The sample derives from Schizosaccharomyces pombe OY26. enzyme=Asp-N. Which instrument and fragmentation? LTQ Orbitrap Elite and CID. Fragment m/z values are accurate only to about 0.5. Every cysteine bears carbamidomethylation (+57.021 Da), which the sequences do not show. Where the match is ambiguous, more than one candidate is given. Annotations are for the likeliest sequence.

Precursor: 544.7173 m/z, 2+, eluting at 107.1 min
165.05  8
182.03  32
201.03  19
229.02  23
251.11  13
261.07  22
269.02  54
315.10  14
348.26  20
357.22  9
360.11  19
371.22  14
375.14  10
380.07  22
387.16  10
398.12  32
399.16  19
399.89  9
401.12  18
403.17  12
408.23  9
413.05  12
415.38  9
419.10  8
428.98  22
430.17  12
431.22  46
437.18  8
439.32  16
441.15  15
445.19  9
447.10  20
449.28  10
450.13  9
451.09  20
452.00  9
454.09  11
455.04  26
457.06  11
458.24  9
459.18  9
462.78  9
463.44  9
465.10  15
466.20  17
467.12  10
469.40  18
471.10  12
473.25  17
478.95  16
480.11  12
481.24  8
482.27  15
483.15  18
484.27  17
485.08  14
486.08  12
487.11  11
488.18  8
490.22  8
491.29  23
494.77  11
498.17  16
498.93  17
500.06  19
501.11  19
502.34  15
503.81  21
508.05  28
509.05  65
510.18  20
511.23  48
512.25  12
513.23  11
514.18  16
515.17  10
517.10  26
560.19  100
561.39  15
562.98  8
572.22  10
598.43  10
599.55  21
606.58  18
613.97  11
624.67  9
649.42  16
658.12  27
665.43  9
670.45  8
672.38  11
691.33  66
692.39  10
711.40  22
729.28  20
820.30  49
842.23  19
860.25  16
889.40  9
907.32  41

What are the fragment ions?
  182.03 y1
  269.02 y2
  398.12 y3
  658.12 y5
  729.28 y6
  860.25 y7
  229.02 b2
  360.11 b3
  431.22 b4
  560.19 b5
  691.33 b6
  820.30 b7
  907.32 b8
  251.11 y2-H2O
  380.07 y3-H2O
  201.03 a2
  561.39 b5+i
  692.39 b6+i

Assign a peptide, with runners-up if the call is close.
DLMAEMESY
Confidence: firm

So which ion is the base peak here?
The ion at m/z 560.19 is b5, corresponding to the first 5 residues (DLMAE), charge 1+.

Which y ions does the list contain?
y1, y2, y3, y5, y6 and y7.

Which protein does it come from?
Brefeldin A resistance protein (bfr1, P41820), residues 456 to 464.